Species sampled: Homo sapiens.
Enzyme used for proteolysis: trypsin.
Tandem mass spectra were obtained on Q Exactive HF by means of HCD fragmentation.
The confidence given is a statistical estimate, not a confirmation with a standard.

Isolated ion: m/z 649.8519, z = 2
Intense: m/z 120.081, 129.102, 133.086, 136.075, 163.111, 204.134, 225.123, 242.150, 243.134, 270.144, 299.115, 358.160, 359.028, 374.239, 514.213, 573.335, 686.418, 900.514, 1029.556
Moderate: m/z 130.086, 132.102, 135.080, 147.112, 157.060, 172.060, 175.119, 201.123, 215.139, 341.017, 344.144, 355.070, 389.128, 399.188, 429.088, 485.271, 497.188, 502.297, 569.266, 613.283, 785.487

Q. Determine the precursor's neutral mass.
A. The value is 1297.689 Da, the product of (m/z − 1.00728) and 2.

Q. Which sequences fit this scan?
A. (ac)-NIEDVIAQGIGK
Match probability: 90%

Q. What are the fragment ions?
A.
m/z 147.112: y1
m/z 204.134: y2
m/z 374.239: y4
m/z 502.297: y5
m/z 573.335: y6
m/z 686.418: y7
m/z 785.487: y8
m/z 900.514: y9
m/z 1029.556: y10
m/z 157.060: b1
m/z 270.144: b2
m/z 399.188: b3
m/z 514.213: b4
m/z 613.283: b5
m/z 129.102: y1-H2O
m/z 130.086: y1-NH3
m/z 485.271: y5-NH3
m/z 497.188: b4-NH3
m/z 242.150: a2
m/z 215.139: int(IE-CO)
m/z 225.123: int(IE-H2O)
m/z 243.134: int(IE)
m/z 344.144: int(EDV)
m/z 358.160: int(IED)

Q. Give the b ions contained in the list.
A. b1, b2, b3, b4 and b5.